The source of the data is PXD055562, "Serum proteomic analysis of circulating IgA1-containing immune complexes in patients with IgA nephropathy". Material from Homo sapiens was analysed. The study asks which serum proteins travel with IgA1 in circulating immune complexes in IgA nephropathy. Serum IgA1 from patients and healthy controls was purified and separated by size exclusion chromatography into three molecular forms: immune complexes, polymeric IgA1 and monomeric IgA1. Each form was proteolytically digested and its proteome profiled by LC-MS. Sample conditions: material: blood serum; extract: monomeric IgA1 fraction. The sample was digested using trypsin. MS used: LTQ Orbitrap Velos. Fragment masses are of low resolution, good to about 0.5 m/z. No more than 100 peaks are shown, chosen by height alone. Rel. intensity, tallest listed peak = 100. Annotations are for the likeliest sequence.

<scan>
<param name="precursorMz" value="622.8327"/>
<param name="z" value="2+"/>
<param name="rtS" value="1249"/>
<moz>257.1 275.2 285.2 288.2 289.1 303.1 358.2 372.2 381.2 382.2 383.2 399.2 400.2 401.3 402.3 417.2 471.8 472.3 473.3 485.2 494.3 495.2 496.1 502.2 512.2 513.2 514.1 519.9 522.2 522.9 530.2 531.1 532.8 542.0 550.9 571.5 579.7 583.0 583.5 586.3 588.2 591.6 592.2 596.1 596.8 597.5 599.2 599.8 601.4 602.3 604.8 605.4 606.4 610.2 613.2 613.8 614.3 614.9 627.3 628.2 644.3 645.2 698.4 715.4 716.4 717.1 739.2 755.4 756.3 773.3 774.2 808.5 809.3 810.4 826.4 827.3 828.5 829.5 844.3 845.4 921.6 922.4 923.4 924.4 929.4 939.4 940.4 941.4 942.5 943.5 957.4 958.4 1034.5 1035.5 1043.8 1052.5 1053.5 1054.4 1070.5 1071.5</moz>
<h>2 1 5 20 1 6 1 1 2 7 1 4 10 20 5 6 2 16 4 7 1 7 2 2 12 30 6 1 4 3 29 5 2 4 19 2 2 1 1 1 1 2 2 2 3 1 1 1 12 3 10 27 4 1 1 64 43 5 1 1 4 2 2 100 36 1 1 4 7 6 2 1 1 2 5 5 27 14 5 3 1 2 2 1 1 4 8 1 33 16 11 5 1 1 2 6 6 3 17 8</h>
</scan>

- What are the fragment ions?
  288.2 (y2); 401.3 (y3); 472.3 (y4); 601.4 (y5); 715.4 (y6); 828.5 (y7); 942.5 (y8); 550.9 (y10^2); 303.1 (b4); 417.2 (b5); 530.2 (b6); 644.3 (b7); 773.3 (b8); 844.3 (b9); 957.4 (b10); 1070.5 (b11); 810.4 (y7-H2O); 285.2 (b4-H2O); 399.2 (b5-H2O); 400.2 (b5-NH3); 512.2 (b6-H2O); 755.4 (b8-H2O); 756.3 (b8-NH3); 826.4 (b9-H2O); 827.3 (b9-NH3); 939.4 (b10-H2O); 940.4 (b10-NH3); 1052.5 (b11-H2O); 1053.5 (b11-NH3); 502.2 (a6); 513.2 (b6-NH3 or y9-H2O^2); 613.8 (prec-H2O^2); 402.3 (y3 isotope); 473.3 (y4 isotope); 531.1 (b6 isotope); 602.3 (y5 isotope); 645.2 (b7 isotope); 716.4 (y6 isotope); 774.2 (b8 isotope); 829.5 (y7 isotope); 845.4 (b9 isotope); 941.4 (b10-NH3 isotope); 943.5 (y8 isotope); 958.4 (b10 isotope); 1054.4 (b11-NH3 isotope); 1071.5 (b11 isotope)

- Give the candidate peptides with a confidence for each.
  #1 SGGTNINEALLR 0.99

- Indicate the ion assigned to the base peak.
  Peak m/z 715.4 -> y6: the last 6 residues (NEALLR), charge 1+.